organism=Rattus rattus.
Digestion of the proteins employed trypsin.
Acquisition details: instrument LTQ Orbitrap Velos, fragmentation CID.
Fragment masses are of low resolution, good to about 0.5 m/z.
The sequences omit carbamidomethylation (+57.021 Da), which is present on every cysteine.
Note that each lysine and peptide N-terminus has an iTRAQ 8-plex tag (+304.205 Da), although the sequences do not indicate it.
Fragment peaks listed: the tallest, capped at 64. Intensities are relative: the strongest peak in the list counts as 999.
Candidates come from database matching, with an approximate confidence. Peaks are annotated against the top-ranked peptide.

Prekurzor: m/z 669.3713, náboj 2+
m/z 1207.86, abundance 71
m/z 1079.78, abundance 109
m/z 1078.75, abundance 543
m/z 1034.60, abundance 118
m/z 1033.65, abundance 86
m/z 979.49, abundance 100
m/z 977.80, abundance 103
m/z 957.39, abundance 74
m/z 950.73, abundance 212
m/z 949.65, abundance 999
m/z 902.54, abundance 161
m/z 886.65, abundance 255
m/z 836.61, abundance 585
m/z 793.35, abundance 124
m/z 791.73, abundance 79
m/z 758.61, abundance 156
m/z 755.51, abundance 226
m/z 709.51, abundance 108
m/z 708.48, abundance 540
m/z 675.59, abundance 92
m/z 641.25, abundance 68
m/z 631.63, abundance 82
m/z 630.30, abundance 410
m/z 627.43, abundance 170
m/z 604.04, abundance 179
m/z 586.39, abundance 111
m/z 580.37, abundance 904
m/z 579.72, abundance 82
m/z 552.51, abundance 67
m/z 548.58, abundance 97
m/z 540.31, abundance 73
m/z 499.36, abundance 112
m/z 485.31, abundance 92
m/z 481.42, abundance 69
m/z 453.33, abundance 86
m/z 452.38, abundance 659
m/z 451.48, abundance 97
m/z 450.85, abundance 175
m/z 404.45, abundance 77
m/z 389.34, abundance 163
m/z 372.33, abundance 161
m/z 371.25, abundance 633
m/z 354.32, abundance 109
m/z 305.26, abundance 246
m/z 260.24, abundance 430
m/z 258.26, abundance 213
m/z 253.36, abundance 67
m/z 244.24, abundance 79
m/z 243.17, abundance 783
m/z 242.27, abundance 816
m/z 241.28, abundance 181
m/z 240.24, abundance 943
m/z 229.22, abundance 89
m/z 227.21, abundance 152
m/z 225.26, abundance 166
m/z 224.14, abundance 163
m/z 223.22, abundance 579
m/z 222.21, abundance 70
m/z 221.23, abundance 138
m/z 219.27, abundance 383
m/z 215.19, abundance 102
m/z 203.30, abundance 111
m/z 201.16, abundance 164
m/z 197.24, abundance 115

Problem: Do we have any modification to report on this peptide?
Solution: No, none to report.

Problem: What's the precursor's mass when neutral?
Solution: That works out to 1336.728 Da: (m/z − 1.00728) × 2.

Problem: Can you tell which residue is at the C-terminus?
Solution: Leucine or isoleucine (L/I).

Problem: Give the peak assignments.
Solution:
242.27: y2-H2O
260.24: y2
389.34: y3
452.38: b1
453.33: b1 isotope
485.31: y4-NH3
552.51: a2
580.37: b2
630.30: y5
708.48: b3
709.51: b3 isotope
758.61: y6
836.61: b4
886.65: y7
949.65: b5
950.73: b5 isotope
1078.75: b6
1079.78: b6 isotope

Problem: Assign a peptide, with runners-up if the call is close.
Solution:
* FQQQLEQL (99%)